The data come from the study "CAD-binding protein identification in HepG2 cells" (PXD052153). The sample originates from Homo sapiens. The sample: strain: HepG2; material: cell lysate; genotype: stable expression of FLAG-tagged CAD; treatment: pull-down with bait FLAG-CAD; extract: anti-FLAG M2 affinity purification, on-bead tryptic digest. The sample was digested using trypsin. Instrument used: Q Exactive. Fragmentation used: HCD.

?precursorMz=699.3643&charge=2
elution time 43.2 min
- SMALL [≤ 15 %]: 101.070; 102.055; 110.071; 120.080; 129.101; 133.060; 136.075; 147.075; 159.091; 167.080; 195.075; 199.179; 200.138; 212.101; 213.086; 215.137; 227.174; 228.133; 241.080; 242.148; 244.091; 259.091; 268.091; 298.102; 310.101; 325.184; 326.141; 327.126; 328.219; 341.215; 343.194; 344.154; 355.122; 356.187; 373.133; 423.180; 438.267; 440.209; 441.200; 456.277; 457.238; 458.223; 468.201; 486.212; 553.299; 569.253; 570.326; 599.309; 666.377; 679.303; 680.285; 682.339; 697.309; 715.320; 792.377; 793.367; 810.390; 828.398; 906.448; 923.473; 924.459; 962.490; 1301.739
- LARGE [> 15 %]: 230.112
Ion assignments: immonium Q at 101.070 | a1 at 102.055 | y1 at 133.060 | internal-LL-CO at 199.179 | internal-NI-CO at 200.138 | y2-H2O at 212.101 | y2-NH3 at 213.086 | internal-TL at 215.137 | internal-LL at 227.174 | internal-NI at 228.133 | y2 at 230.112 | b2-H2O at 241.080 | internal-IQ at 242.148 | internal-EN at 244.091 | b2 at 259.091 | internal-INP at 325.184 | y3-H2O at 326.141 | y3-NH3 at 327.126 | internal-TLL at 328.219 | internal-LIN at 341.215 | internal-IQT at 343.194 | y3 at 344.154 | b3-H2O at 355.122 | b3 at 373.133 | internal-LINP at 438.267 | y4-NH3 at 440.209 | internal-IQTL at 456.277 | y4 at 457.238 | a4 at 458.223 | b4-H2O at 468.201 | b4 at 486.212 | y5-NH3 at 553.299 | y5 at 570.326 | y6-NH3 at 666.377 | b6-H2O at 697.309 | b6 at 715.320 | b7-H2O at 810.390 | b7 at 828.398 | b8-H2O at 923.473 | b8-NH3 at 924.459
Likeliest peptide: EENIQTLLINPN
Confidence: 0.99
Mods: none | Explained intensity: 80% | Cleavages seen: 9 of 11 | Neutral mass: 1396.714 Da | Peptide ends: one end was not made by the enzyme